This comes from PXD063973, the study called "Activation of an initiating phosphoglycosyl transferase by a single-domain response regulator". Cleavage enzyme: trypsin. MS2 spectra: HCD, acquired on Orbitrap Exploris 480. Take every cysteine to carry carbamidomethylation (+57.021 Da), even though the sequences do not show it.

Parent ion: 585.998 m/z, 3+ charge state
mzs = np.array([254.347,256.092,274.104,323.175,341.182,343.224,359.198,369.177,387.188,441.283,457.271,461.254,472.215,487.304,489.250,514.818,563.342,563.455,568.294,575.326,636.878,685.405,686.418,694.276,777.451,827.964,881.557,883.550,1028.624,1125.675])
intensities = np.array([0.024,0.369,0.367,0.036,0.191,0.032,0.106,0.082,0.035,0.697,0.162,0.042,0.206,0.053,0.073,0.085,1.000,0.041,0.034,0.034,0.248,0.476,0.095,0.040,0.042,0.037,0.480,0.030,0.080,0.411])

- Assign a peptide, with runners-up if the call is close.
  ADSLPFPFPVVVKPSR, 0.99

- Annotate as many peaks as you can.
  m/z 487.304: y4
m/z 343.224: y6++
m/z 881.557: y8
m/z 441.283: y8++
m/z 1028.624: y9
m/z 514.818: y9++
m/z 1125.675: y10
m/z 563.342: y10++
m/z 636.878: y11++
m/z 685.405: y12++
m/z 274.104: b3
m/z 387.188: b4
m/z 256.092: b3-H2O
m/z 369.177: b4-H2O
m/z 489.250: int(PFPF)

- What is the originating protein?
  D-alanine--D-alanine ligase (ddl, Q1D0T3), residues 140 to 155.

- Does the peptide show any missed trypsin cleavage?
  No missed cleavages.

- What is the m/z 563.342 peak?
  Assignment for m/z 563.342: y10++, i.e. the last 10 residues (PFPVVVKPSR), charge 2+.